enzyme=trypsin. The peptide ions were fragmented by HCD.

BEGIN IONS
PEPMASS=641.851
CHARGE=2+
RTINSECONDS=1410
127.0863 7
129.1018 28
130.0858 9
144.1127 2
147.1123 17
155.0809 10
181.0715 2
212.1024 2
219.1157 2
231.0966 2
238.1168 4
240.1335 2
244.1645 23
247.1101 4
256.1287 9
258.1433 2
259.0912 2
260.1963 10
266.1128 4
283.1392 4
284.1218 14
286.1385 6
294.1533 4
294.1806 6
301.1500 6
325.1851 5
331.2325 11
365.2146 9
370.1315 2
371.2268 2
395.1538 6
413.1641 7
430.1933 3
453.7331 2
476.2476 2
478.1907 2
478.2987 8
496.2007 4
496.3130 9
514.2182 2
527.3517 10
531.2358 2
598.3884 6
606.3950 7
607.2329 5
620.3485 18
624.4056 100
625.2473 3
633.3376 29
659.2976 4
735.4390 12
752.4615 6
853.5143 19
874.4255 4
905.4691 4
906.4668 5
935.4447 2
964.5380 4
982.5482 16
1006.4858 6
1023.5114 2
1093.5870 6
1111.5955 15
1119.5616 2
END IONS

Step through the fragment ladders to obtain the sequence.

Neutral mass 1281.687 Da (precursor m/z 641.851, 2+).

y series, C-terminal residue first, counted from water plus a proton (19.018):
y1 147.1123: +128.0945 = K
y2 260.1963: +113.0840 = L/I
y3 331.2325: +71.0362 = A
y5 527.3517: +196.1192 = possibly P + V (order not shown)
y6 624.4056: +97.0539 = P
y7 752.4615: +128.0559 = Q
y8 853.5143: +101.0528 = T
y9 982.5482: +129.0339 = E
y10 1111.5955: +129.0473 = E
Last y ion to whole peptide (MH+): 171.10 = K with the terminal +43.01

Starting from a proton (1.007), the b series reads from the N-terminus:
b(n) 301.1500: +300.1427 = an open gap
b(n) 430.1933: +129.0433 = E
b(n) 531.2358: +101.0425 = T
b(n) 659.2976: +128.0618 = Q
b(n) 1023.5114: +364.2138 = an open gap
From the end of the b ladder to the whole peptide (MH+, less water): 241.17 = possibly K + L/I (order not shown)

The steps fix (+43.01)-KEETQP[gap 196.1192]ALK, where a mass stands for residues that they leave open. Read L as L or I.

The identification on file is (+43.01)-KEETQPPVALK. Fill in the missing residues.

196.1192 Da is PV, whose residues add up to 196.121.
The whole peptide comes to 1281.693 Da, against 1281.687 measured.

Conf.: confident
Marked peaks:
147.1123  y1 +K
260.1963  y2 +L
331.2325  y3 +A
527.3517  y5 +PV
624.4056  y6 +P
752.4615  y7 +Q
853.5143  y8 +T
982.5482  y9 +E
1111.5955  y10 +E
301.1500  b2 +(+43.01)-KE
430.1933  b3 +E
531.2358  b4 +T
659.2976  b5 +Q
1023.5114  b9
129.1018  y1-H2O
130.0858  y1-NH3
735.4390  y7-NH3
964.5380  y9-H2O
1093.5870  y10-H2O
283.1392  b2-H2O
284.1218  b2-NH3
413.1641  b3-NH3
514.2182  b4-NH3
935.4447  b8-NH3
1006.4858  b9-NH3
1119.5616  b10-NH3
144.1127  a1
633.3376  precursor-NH3 2+
231.0966  int ET
259.0912  int EE
294.1806  int PPV
365.2146  int PPVA
478.2987  int PPVAL